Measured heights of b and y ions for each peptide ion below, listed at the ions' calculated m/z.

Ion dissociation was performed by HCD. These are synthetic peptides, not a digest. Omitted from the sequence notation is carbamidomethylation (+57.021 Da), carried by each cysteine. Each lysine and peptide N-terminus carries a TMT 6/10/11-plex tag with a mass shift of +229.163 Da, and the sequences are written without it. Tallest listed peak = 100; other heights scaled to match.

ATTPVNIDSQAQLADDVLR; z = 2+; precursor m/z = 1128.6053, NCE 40
175.119 | 74 y1; 288.203 | 12 y2; 301.207 | 76 b1; 387.271 | 98 y3; 402.255 | 81 b2;
502.298 | 100 y4; 503.303 | 100 b3; 617.325 | 11 y5; 688.362 | 13 y6; 699.424 | 28 b5;
801.446 | 16 y7; 813.467 | 36 b6; 926.551 | 12 b7; 929.505 | 9 y8; 1000.542 | 15 y9;
1041.578 | 24 b8; 1128.601 | 42 y10; 1215.633 | 95 y11; 1256.668 | 7 b10; 1327.706 | 4 b11;
1330.660 | 21 y12; 1443.744 | 12 y13; 1557.787 | 15 y14; 1656.855 | 5 y15; 1753.908 | 38 y16;
1754.912 | 25 b15; 1854.956 | 3 y17; 1956.003 | 4 y18

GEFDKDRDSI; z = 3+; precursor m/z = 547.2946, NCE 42
132.102 | 18 y1; 219.134 | 17 y2; 287.192 | 18 b1; 416.234 | 67 b2; 481.777 | 60 y6^2;
490.262 | 69 y4; 518.297 | 47 b5^2; 539.291 | 8 y7^2; 563.303 | 25 b3; 575.811 | 100 b6^2;
605.289 | 7 y5; 612.825 | 15 y8^2; 678.330 | 99 b4; 711.375 | 5 b8^2

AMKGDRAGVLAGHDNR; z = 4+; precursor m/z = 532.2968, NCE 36
175.119 | 17 y1; 271.128 | 2 y4^2; 289.162 | 100 y2; 299.638 | 3 y5^2; 301.207 | 2 b1;
335.157 | 4 y6^2; 373.223 | 6 b6^3; 391.699 | 2 y7^2; 395.257 | 2 b3^2; 404.189 | 4 y3;
415.909 | 2 b8^3; 448.932 | 3 b9^3; 481.281 | 12 b5^2; 486.627 | 2 b10^3; 510.306 | 4 b11^3;
529.313 | 12 b12^3; 541.248 | 3 y4; 574.999 | 12 b13^3; 583.313 | 7 y11^2; 598.269 | 9 y5;
613.342 | 99 b14^3; 651.356 | 14 b15^3; 669.306 | 13 y6; 672.895 | 3 b9^2; 729.437 | 4 b10^2;
764.955 | 5 b11^2; 782.390 | 5 y7; 793.466 | 11 b12^2; 881.459 | 2 y8; 1009.517 | 3 y10

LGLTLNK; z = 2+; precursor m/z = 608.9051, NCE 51
343.254 | 54 b1; 376.276 | 25 y1; 400.276 | 100 b2; 490.319 | 21 y2; 513.360 | 44 b3;
603.403 | 9 y3; 614.407 | 20 b4; 704.450 | 5 y4; 727.492 | 3 b5; 817.534 | 1 y5;
841.534 | 1 b6; 874.556 | 2 y6

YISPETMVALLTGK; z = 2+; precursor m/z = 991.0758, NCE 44
376.276 | 11 y1; 393.234 | 100 b1; 433.297 | 29 y2; 506.318 | 56 b2; 534.345 | 28 y3;
593.350 | 53 b3; 647.429 | 19 y4; 760.513 | 16 y5; 819.445 | 14 b5; 831.550 | 21 y6;
920.493 | 17 b6; 930.619 | 8 y7; 1051.533 | 15 b7; 1061.659 | 7 y8; 1150.602 | 9 b8;
1162.707 | 4 y9; 1221.639 | 10 b9; 1388.802 | 5 y11